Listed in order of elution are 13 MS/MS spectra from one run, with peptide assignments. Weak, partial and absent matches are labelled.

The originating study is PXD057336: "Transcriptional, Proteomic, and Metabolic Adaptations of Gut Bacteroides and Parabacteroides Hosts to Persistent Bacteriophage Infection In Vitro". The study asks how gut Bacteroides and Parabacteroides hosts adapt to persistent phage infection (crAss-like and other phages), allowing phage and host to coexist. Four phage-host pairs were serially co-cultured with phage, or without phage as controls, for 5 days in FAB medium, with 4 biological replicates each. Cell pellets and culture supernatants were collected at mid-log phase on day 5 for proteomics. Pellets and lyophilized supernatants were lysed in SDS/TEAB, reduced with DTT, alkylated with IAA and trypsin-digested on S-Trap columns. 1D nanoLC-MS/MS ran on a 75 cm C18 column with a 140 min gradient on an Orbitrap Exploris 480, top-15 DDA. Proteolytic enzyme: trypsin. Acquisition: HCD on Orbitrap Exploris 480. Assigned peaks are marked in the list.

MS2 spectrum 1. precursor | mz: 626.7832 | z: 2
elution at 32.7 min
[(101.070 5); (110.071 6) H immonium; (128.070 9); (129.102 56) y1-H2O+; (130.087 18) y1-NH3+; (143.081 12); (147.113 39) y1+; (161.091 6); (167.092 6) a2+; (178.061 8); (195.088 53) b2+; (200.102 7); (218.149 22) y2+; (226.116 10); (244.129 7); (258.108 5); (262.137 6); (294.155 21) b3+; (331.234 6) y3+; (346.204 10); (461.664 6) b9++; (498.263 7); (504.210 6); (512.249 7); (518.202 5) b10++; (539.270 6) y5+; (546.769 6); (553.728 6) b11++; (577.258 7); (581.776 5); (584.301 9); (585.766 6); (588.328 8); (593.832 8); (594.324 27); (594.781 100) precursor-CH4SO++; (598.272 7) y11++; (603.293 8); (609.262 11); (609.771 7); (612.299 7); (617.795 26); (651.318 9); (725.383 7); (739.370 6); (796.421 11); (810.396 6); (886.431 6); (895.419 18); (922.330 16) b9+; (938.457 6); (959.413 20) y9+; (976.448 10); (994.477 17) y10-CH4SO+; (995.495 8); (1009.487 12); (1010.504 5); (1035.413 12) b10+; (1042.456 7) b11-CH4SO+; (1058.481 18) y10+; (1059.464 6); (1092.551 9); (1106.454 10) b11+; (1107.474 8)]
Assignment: GHVAM(+15.99)SDGEIAK, carrying a sodium ion in place of a proton (+21.982 Da) at an undetermined site (confidence 90%)

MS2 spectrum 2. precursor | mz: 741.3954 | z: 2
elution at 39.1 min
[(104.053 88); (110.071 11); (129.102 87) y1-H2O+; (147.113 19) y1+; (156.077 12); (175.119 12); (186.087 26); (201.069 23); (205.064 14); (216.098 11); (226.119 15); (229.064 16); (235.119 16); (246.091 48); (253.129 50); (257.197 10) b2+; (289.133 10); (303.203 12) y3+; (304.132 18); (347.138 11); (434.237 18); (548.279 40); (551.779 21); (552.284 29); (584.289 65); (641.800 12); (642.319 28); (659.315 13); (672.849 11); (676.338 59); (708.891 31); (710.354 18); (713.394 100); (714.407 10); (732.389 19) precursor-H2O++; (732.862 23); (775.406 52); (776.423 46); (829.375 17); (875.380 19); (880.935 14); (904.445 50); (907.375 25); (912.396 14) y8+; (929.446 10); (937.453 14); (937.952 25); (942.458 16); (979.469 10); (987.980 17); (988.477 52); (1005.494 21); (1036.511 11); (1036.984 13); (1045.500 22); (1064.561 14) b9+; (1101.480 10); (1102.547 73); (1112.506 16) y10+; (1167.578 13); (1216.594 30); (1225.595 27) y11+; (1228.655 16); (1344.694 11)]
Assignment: KKLTVSDEYN(+0.98)GVK (confidence 75%)

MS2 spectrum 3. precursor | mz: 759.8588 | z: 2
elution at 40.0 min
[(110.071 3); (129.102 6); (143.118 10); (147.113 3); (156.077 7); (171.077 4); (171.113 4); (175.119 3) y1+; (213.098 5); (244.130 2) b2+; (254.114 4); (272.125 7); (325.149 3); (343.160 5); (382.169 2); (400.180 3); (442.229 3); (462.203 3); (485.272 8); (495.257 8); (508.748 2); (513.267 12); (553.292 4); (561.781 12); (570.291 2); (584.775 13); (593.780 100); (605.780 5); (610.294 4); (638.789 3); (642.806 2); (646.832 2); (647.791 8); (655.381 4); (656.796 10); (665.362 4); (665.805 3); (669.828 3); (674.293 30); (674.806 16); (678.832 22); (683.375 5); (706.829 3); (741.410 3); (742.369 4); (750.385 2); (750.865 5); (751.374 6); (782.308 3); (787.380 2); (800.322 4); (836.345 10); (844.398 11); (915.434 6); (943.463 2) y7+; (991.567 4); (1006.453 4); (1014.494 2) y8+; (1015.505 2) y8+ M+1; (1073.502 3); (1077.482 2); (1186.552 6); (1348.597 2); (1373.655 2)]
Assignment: KDMEAFESYKNR as its M+1 isotope (confidence 60%)

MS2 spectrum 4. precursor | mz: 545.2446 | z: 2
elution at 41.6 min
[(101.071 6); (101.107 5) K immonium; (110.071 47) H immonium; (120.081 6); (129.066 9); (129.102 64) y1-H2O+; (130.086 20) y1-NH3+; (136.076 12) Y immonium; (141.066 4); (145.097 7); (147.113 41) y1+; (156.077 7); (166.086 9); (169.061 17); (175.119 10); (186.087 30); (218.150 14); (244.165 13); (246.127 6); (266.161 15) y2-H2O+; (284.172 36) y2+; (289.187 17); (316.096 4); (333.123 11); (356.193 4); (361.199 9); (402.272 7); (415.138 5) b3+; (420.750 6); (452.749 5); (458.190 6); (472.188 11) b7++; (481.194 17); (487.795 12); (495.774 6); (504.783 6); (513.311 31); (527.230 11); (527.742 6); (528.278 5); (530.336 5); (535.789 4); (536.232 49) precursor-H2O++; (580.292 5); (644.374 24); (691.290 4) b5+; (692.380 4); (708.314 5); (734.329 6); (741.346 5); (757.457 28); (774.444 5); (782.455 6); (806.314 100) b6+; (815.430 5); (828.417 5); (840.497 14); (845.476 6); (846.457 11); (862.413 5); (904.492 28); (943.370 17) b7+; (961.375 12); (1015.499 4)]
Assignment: C(+39.99)RDYLDHK (confidence 50%)

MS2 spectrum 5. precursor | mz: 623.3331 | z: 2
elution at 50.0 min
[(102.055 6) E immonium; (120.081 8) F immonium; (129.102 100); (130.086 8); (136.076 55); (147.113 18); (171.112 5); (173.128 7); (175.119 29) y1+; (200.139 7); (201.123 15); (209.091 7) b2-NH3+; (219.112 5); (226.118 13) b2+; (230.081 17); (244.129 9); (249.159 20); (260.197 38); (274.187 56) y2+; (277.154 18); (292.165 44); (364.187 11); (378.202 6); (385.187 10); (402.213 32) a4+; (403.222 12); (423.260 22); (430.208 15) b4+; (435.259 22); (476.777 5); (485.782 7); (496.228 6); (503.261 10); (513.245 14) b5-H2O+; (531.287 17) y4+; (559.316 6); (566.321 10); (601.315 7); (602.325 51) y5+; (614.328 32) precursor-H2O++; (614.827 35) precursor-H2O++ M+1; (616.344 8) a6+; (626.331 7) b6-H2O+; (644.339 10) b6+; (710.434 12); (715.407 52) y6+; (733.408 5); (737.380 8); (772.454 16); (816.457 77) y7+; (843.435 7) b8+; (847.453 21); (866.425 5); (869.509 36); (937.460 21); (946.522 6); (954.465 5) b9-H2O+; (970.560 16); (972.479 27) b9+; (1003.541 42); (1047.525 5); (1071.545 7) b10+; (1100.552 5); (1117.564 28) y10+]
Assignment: KD(-18.01)GFTLAQEVR (confidence 85%)

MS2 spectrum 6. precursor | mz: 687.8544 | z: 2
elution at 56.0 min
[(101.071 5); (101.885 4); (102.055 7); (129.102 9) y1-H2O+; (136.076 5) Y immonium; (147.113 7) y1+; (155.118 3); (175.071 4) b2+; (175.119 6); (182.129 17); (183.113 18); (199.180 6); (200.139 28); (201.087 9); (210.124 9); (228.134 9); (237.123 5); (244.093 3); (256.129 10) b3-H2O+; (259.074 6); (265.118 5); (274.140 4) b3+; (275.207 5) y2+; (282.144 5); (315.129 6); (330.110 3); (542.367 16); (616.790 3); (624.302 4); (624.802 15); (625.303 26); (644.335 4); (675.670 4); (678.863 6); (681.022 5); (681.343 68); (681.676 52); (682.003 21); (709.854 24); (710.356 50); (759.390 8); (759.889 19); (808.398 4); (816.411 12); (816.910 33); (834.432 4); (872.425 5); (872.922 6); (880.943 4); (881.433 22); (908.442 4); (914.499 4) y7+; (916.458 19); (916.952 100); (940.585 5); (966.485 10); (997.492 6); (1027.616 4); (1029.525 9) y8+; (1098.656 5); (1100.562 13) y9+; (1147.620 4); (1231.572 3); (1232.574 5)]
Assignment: SSVADTYDFIKK as its M+1 isotope (confidence 85%)

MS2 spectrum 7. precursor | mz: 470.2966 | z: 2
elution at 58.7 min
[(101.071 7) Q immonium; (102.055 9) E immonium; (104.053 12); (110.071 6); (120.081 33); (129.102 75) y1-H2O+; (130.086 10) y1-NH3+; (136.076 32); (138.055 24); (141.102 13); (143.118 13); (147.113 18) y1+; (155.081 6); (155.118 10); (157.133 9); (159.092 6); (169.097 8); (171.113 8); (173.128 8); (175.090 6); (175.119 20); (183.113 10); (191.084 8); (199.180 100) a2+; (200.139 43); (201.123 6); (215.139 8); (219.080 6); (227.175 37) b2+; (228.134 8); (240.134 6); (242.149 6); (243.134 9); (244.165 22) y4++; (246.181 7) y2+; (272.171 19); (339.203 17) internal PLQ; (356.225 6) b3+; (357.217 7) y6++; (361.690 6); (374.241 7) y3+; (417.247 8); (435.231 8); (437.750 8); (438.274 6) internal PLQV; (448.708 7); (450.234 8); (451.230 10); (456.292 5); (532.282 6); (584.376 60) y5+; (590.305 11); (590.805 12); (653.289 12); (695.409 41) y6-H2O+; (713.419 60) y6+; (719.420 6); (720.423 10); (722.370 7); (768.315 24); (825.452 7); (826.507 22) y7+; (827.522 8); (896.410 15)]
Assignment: IIEPLQVK (confidence 99%)

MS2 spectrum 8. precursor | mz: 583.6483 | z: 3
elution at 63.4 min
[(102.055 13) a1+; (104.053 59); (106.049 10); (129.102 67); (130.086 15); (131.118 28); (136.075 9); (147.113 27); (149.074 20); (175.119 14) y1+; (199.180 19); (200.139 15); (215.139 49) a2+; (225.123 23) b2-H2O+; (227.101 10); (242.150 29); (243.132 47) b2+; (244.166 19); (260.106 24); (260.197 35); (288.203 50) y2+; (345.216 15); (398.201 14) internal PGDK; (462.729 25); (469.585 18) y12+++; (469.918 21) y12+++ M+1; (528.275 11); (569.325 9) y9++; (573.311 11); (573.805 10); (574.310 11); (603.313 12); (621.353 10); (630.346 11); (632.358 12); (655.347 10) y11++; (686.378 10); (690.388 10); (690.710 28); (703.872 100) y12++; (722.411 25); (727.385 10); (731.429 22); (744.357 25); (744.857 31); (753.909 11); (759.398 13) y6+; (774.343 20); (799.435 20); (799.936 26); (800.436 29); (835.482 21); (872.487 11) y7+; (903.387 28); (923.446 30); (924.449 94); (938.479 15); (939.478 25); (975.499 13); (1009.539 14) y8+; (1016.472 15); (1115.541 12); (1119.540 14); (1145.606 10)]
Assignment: ELVPGDKHLNLEDLR as its M+1 isotope (confidence 99%)

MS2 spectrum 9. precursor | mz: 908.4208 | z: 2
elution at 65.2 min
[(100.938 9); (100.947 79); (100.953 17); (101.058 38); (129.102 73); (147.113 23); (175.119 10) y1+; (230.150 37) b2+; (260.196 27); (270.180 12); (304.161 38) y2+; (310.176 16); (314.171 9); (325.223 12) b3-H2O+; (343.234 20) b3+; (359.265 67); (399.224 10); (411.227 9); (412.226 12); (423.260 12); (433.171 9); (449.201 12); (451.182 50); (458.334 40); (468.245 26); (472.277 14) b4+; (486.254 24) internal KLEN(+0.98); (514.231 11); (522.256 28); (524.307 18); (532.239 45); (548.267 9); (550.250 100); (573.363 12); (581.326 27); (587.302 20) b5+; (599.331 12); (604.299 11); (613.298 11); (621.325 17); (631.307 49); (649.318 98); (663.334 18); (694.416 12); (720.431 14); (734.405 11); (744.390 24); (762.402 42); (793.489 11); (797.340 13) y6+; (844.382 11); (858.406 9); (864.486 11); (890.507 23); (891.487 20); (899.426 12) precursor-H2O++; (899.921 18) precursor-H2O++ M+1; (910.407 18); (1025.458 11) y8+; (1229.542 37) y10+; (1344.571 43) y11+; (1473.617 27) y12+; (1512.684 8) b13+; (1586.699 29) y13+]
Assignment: TKLEN(+0.98)GFDLTNYDER (confidence 99%)

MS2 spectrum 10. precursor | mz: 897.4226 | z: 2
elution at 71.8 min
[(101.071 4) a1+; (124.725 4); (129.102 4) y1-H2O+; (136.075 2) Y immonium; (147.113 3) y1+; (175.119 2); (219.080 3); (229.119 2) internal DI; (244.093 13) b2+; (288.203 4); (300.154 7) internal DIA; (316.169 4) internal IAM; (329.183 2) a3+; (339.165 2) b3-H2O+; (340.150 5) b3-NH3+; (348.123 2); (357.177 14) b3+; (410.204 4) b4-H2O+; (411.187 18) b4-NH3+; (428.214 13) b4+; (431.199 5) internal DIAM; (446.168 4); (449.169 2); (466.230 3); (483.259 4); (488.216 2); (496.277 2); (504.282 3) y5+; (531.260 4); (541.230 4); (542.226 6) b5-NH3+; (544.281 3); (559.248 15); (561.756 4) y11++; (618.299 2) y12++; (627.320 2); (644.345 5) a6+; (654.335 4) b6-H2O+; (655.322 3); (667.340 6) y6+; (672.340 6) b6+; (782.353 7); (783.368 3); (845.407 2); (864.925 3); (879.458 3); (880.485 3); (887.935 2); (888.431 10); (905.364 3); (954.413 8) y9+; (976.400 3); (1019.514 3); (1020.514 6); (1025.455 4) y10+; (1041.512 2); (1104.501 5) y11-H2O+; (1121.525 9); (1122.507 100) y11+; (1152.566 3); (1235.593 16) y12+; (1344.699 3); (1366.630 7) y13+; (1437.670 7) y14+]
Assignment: QDIAMLPAGN(+0.98)DYSQAAK (confidence 95%)

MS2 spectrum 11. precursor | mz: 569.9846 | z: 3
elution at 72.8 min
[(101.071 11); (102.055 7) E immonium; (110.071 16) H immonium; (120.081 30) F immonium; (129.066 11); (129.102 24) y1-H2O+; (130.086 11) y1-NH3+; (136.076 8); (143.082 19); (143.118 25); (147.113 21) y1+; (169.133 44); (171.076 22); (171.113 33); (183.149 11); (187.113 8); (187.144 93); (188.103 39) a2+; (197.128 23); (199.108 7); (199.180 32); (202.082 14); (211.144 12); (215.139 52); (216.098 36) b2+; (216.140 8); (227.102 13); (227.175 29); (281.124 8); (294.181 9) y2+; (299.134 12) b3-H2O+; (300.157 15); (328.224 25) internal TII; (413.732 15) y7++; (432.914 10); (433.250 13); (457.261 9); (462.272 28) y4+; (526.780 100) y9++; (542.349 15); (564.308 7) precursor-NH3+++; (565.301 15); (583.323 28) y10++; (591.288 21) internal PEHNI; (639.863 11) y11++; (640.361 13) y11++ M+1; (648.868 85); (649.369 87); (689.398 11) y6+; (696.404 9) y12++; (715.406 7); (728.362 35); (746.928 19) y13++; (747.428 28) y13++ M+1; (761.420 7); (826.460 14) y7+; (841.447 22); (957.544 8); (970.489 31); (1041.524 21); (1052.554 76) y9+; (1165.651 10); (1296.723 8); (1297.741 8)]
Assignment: NTTIIIPEHNIPAFK (confidence 99%)

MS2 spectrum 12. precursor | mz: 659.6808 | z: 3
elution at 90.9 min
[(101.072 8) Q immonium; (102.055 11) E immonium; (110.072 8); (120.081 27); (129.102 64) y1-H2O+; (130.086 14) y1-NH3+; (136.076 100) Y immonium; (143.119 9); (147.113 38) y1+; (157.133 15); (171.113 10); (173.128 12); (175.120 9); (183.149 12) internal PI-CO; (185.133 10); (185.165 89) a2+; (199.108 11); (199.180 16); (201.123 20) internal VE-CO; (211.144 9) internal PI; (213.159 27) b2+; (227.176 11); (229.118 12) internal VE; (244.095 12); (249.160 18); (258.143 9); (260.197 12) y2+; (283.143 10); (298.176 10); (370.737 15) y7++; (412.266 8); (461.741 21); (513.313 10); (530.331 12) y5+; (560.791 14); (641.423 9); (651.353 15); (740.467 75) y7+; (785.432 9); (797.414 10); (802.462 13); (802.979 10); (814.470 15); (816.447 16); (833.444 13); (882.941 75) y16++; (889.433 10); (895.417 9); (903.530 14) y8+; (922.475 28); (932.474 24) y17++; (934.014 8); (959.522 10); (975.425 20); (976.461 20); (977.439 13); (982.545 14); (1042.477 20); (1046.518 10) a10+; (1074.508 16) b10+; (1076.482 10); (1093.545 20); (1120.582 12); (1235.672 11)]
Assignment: IVGDEVEPNVYPIAQALK with a sodium ion in place of a proton (+21.982 Da) (unlocalised) (confidence 40%)

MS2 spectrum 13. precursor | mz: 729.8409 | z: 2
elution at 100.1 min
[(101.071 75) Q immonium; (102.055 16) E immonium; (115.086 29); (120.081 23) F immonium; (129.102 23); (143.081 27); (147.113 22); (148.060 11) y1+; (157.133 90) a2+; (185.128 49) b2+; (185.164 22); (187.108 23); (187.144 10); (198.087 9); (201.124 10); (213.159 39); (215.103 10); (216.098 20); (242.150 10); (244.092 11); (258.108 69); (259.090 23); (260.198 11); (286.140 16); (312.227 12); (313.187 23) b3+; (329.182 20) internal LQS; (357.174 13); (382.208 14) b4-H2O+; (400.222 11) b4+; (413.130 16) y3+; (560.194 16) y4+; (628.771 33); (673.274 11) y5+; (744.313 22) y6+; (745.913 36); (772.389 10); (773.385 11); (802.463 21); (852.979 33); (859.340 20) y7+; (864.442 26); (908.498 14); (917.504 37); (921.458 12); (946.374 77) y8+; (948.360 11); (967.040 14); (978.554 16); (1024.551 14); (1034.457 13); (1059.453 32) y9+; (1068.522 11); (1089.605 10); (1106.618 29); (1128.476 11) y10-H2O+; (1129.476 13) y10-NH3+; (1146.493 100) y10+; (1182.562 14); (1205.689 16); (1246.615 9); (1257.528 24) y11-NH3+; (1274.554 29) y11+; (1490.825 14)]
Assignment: ALQSLSDALFNEE + a sodium ion in place of a proton (+21.982 Da) (site open) (confidence 90%)